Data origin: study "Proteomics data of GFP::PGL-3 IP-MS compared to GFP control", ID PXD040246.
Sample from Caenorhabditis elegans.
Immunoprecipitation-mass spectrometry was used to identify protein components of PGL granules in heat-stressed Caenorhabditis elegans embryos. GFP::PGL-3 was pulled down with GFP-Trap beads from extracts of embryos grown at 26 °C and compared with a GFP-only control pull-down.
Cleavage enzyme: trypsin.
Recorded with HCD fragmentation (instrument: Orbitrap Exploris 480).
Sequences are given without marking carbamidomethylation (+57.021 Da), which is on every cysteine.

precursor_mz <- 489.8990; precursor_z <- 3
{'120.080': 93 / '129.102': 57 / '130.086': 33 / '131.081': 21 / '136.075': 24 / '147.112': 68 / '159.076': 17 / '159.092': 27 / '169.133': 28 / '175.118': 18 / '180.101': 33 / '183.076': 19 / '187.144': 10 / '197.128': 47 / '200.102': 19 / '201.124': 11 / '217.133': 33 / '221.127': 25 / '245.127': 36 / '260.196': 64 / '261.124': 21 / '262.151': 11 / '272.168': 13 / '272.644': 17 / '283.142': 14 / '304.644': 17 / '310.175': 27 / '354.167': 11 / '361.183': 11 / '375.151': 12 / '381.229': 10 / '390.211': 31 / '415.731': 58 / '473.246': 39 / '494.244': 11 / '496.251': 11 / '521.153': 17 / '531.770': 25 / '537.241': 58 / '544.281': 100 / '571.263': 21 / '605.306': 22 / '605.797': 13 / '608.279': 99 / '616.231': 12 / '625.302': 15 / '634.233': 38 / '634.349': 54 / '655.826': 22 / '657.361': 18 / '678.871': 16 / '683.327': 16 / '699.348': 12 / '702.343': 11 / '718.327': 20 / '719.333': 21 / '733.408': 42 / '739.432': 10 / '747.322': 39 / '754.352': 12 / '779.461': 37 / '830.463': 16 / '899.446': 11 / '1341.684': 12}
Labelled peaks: y1 (175.118), b2-CH4SO (197.128), y2-NH3 (245.127), b2 (261.124), y2 (262.151), y5-CH4SO(2+) (272.644), y5(2+) (304.644), y6(2+) (361.183), y3 (390.211), y4-CH4SO (473.246), internal M(+15.99)EED (521.153), y4 (537.241), y5-CH4SO (544.281), y5 (608.279), b5-H2O (616.231), b5 (634.233), y6-CH4SO (657.361), b6 (747.322)
Ranked matches:
1. LM(+15.99)EEDLLAM(+15.99)QSR (confidence 0.99)
Molecular formula: C59H102N16O23S2
Calculated mass: 1466.6745 Da
Matched intensity: 35%
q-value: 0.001
Protein: Spindle-defective protein 5 (spd-5, P91349)
Measured neutral mass: 1466.675 Da
Order not fixed by the main ion series: L1-M2, E3-D5